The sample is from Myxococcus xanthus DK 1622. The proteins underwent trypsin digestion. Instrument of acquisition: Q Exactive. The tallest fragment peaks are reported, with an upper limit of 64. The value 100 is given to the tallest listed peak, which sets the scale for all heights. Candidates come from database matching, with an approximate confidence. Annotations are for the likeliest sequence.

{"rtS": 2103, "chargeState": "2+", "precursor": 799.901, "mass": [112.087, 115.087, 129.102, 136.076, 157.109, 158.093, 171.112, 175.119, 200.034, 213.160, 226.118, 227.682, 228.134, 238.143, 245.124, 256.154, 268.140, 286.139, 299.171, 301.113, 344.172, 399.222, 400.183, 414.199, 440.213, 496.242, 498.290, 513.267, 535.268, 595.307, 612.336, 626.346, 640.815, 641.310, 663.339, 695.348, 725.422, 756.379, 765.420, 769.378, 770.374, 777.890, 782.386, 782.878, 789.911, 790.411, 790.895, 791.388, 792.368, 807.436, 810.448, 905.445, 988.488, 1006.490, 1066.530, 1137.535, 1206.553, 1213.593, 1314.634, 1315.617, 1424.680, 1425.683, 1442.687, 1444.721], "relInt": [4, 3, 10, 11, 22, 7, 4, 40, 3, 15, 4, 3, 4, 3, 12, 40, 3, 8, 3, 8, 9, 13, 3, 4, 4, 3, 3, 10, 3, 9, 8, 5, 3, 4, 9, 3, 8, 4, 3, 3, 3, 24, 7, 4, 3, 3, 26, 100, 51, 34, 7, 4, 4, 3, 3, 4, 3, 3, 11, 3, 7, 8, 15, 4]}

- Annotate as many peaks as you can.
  [(175.119, "y1 +R"), (807.436, "y7"), (1066.530, "y10 +GSD"), (1213.593, "y11 +F"), (1314.634, "y12 +T"), (1442.687, "y13 +Q"), (792.368, "b7"), (905.445, "b8 +L"), (1006.490, "b9 +T"), (1137.535, "b10 +M"), (1424.680, "b13 +SLS"), (157.109, "y1-H2O"), (158.093, "y1-NH3"), (245.124, "y2-NH3"), (790.411, "y7-NH3"), (496.242, "y9-H2O 2+"), (1425.683, "y13-NH3"), (268.140, "b2-NH3"), (988.488, "b9-H2O"), (1206.553, "b11-H2O"), (790.895, "p-H2O 2+"), (791.388, "p-NH3 2+"), (112.087, "imm. R-NH3")]

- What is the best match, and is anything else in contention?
  RQTFGSDLTMSLSR, probability 99%

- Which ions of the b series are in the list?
  b7, b8, b9, b10 and b13.

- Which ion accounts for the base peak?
  The peak at m/z 791.388 comes from p-NH3 2+, that is, the whole peptide after loss of ammonia.

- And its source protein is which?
  Terpene synthase (MXAN_6247, Q1CYZ7), residues 573 to 586.